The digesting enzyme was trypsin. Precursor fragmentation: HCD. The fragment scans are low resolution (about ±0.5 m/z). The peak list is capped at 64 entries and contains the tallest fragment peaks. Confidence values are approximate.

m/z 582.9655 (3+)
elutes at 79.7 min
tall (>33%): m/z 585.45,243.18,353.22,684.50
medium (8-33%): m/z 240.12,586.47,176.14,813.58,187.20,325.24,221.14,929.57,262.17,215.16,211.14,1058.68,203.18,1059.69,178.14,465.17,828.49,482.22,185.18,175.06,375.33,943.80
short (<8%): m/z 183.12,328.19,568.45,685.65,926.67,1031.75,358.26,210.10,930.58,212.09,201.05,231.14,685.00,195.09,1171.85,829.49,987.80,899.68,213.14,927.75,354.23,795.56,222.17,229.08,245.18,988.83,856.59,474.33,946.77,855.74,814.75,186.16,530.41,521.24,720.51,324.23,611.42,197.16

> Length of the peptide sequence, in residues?
It has 15 residues.

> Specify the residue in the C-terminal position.
Arginine (R)

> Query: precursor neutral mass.
A neutral mass of 1745.875 Da follows from (m/z − 1.00728) × 3.

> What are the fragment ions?
175.06 → y1
221.14 → a2
231.14 → b2-H2O
245.18 → y2-NH3
262.17 → y2
358.26 → y3-NH3
375.33 → y3
465.17 → y8++
474.33 → y4
611.42 → y5
684.50 → y12-H2O++
828.49 → y7
829.49 → y7 iso1
929.57 → y8
930.58 → y8 iso1
1058.68 → y9

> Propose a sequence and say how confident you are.
FTLDVLETGC(cam)HVLSR
Probability: 0.99

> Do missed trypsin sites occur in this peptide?
No.

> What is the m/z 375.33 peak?
The peak at m/z 375.33 is the ion y3, which here means the last 3 residues (LSR), charge 1+.

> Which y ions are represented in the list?
y1, y2, y3, y4, y5, y7, y8 and y9.